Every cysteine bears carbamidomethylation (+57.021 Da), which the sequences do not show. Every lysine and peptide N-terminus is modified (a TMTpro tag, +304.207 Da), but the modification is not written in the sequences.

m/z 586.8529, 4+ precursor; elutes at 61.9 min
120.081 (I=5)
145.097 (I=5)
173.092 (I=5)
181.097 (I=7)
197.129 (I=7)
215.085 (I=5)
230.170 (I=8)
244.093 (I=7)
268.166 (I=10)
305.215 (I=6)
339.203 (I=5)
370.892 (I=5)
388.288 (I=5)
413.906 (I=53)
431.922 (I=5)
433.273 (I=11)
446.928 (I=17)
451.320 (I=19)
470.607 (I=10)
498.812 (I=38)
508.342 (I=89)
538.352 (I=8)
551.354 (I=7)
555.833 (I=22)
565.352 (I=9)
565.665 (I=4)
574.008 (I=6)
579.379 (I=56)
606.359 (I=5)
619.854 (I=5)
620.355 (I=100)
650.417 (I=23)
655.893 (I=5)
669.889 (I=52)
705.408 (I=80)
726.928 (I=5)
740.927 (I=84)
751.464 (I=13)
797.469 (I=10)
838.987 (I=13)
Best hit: QMKNEVAALTAAGK
Certainty: 0.99
Mods: only the fixed ones
Molecular formula: C84[13C]21H181N21[15N]6O29S
Calculated mass: 2343.3766 Da
Cleavages seen: 12 of 13
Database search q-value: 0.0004
Taxon: Mus musculus
Annotated peaks:
451.32 y1
508.34 y2
579.38 y3
650.42 y4
751.46 y5
433.27 b1
498.81 b3^2+
555.83 b4^2+
620.36 b5^2+
669.89 b6^2+
705.41 b7^2+
740.93 b8^2+
797.47 b9^2+
838.99 b10-H2O^2+
145.10 int TA-CO
173.09 int TA
244.09 int NE
305.22 cleaved tag

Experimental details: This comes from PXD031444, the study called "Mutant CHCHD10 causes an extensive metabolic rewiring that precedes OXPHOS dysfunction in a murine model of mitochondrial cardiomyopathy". Sample organism: Mus musculus. Sample details: material: heart. Protein cleavage by trypsin. The peptide ions were fragmented by HCD; the mass spectrometer was Orbitrap Fusion Lumos.